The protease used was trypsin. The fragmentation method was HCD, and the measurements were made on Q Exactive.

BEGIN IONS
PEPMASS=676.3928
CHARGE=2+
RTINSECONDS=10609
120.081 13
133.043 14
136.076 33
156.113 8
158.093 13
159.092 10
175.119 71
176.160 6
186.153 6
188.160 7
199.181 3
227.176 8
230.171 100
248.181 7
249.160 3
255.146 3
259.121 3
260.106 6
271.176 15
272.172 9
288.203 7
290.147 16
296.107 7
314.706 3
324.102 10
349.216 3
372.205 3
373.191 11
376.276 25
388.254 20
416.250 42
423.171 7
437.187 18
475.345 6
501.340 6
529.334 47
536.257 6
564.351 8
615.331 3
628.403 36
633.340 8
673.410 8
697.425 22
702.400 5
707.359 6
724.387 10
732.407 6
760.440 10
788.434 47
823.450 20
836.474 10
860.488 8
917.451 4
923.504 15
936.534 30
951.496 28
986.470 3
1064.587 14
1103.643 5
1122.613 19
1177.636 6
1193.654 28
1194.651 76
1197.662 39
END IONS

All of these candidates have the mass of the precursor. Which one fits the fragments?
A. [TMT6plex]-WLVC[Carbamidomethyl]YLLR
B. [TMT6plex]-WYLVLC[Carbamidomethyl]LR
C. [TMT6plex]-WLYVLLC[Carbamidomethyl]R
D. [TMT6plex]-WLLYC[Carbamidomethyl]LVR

[TMT6plex]-WLVC[Carbamidomethyl]YLLR, candidate A. b and y ions matched to peaks: 12 for A, 5 for B, 5 for C and 5 for D.

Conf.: 99%
Peaks accounted for:
mz,ion
230.171,cleaved tag
175.119,y1
529.334,b2
788.434,b4
416.250,b1
628.403,b3
136.076,immonium Y
936.534,y7
951.496,b5
823.450,y6
388.254,a1
437.187,int. C[Carbamidomethyl]YL
923.504,a5
271.176,y2-NH3
133.043,immonium C(cam)
1064.587,b6
158.093,y1-NH3
373.191,int. LVC[Carbamidomethyl]
724.387,y5
760.440,a4
324.102,int. C[Carbamidomethyl]Y
159.092,immonium W
564.351,y4
227.176,int. LL
288.203,y2
296.107,int. C[Carbamidomethyl]Y-CO
423.171,int. VC[Carbamidomethyl]Y
260.106,int. VC[Carbamidomethyl]
536.257,int. LVC[Carbamidomethyl]Y
501.340,a2
707.359,y5-NH3
199.181,int. LL-CO